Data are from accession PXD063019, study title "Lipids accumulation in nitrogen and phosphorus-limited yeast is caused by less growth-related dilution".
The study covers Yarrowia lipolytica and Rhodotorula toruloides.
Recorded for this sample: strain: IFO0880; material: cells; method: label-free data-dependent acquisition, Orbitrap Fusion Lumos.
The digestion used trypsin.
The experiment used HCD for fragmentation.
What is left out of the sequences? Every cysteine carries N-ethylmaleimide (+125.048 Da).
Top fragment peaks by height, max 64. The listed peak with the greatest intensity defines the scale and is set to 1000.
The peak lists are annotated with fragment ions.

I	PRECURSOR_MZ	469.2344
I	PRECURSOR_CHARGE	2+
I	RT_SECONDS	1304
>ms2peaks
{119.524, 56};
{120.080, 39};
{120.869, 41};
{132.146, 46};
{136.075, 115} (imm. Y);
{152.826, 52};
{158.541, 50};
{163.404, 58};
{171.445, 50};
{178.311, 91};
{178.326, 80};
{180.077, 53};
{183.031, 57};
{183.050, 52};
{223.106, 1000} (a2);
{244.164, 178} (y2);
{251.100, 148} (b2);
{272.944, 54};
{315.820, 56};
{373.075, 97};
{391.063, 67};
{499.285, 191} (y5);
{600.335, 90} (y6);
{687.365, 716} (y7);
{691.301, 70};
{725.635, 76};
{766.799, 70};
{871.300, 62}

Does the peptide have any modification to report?
No reportable modification.

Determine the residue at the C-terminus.
K (lysine).

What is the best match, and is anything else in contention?
SYSTPSAPK (high)

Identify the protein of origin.
F-type H+-transporting ATPase subunith (Rt10032_c15g5516, A0A511KM79, Rhodotorula toruloides), residues 54 to 62 (other genes whose proteins hold it: 2).

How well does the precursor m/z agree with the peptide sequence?
The theoretical value, m/z 469.2349, yields a relative error of -1.1 ppm.

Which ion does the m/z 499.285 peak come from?
What appears at m/z 499.285 is y5, namely the last 5 residues (PSAPK), charge 1+.